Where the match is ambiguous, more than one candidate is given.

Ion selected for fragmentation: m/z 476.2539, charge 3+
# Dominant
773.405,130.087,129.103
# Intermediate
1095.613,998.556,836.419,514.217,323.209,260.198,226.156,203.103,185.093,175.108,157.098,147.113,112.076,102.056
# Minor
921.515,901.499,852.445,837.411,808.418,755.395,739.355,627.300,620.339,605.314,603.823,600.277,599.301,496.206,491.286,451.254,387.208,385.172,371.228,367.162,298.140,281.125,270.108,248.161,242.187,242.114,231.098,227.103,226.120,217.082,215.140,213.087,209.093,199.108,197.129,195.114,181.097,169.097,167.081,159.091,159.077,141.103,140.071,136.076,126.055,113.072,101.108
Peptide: TTEPPKPAESEIK [near certain]
Modified residues: none
Theoretical neutral mass: 1425.7351 Da
Matched intensity: 83%
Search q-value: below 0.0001
Peak annotations:
mz,ion
101.108,imm K
102.056,imm E
129.103,y1-H2O+
130.087,y1-NH3+
141.103,internal-PA-CO
147.113,y1+
169.097,internal-PA
175.108,a2+
185.093,b2-H2O+
195.114,internal-PP
199.108,internal-EP-CO
203.103,b2+
209.093,internal-EP-H2O
213.087,internal-TE-H2O
217.082,internal-ES
226.156,internal-PK
227.103,internal-EP
231.098,internal-TE
242.187,y2-H2O+
260.198,y2+
298.140,internal-PAE
323.209,internal-PPK
371.228,y3-H2O+
385.172,internal-PAES
387.208,y7++
451.254,y8++
514.217,internal-PAESE
603.823,y11-H2O++
605.314,y5+
620.339,internal-PPKPAE
627.300,internal-PAESEI
755.395,y7-H2O+
773.405,y7+
901.499,y8+
998.556,y9+
1095.613,y10+

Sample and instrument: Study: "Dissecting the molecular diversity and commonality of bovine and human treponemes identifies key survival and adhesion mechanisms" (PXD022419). Sample conditions: material: cell pellet. The peptides result from digestion with trypsin. Instrument of acquisition: Q Exactive.